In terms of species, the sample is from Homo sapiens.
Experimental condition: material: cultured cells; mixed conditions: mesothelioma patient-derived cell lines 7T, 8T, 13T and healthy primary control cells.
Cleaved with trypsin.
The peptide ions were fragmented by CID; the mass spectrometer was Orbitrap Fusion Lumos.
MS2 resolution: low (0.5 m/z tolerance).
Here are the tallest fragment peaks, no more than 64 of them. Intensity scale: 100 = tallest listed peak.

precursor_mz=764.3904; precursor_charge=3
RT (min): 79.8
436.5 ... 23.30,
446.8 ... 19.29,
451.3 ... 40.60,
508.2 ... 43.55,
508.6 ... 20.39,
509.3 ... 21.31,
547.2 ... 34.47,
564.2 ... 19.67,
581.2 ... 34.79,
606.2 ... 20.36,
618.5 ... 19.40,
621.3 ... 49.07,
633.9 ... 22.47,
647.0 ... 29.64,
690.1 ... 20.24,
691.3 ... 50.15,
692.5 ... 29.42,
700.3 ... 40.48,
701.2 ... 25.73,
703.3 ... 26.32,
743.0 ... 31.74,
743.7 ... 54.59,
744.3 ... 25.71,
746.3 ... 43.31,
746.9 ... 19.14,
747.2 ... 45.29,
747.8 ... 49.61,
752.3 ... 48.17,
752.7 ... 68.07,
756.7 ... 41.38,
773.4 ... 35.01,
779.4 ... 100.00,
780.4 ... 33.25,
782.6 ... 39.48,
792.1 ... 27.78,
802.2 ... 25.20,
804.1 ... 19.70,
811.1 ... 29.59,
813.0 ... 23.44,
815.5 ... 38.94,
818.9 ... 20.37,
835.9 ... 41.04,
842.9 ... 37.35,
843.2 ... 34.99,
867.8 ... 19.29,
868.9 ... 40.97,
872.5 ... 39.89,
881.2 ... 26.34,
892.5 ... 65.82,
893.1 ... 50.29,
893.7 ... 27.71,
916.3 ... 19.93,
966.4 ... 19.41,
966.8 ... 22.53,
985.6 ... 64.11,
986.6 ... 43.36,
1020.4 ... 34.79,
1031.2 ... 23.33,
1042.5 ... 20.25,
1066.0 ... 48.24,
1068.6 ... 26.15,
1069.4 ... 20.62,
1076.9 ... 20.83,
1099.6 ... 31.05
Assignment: (+304.21)-IYSFGLGGN(+0.98)GQLGTGSTSNR
Confidence in the match: fairly high
Mods: a TMTpro tag on the N-terminus and deamidation on N9 | Molecular formula: C92[13C]7H156N26[15N]2O34 | Precursor error: -0.9 ppm | Matched intensity: 29% | Bond coverage: 10 of 19 | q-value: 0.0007 | Protein: Probable E3 ubiquitin-protein ligase HERC4 (HERC4, Q5GLZ8) | Observed mass: 2290.149 Da
Marked peaks:
- 564.2: y5
- 621.3: y6
- 779.4: y8
- 892.5: y9
- 446.8: y9(2+)
- 1020.4: y10
- 815.5: b4
- 872.5: b5
- 985.6: b6
- 1042.5: b7
- 1099.6: b8
- 700.3: b11(2+)
- 835.9: b14(2+)
- 780.4: y8+i
- 986.6: b6+i